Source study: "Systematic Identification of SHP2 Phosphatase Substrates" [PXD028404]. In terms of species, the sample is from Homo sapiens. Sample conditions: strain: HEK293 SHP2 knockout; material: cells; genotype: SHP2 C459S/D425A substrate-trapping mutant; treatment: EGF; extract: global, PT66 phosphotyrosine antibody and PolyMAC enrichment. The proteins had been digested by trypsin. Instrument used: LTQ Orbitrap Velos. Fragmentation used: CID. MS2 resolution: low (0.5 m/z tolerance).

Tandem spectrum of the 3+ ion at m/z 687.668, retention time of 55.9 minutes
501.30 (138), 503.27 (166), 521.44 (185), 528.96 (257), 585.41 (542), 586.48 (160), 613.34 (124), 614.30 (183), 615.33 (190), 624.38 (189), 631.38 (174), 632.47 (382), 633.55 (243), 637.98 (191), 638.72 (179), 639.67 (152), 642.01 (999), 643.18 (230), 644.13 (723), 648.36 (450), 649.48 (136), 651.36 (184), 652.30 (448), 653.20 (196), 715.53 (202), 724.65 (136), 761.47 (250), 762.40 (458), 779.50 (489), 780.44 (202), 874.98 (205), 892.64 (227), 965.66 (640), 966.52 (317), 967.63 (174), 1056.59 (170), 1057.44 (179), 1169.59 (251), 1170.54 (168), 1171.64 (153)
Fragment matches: 503.27 y4; 632.47 y5; 779.50 y6; 892.64 y7; 724.65 y11++; 1056.59 b10; 528.96 b10++; 1169.59 b11; 585.41 b11++; 642.01 b12++; 965.66 b17++; 615.33 y5-NH3; 761.47 y6-H2O; 614.30 b7 or y5-H2O; 715.53 b13++ or y11-H2O++; 780.44 y6 isotope; 1170.54 b11 isotope
Best hit: GAPTSTVY[+79.9663]AQILFEENKL
Conf.: fairly confident, 90%
Alternatives: none in contention
PTMs: phosphorylation on Y8; Calculated mass: 2059.9867 Da; Measured neutral mass: 2059.982 Da; Order taken from the database: G1-V7, Y8-Q10, E15-K17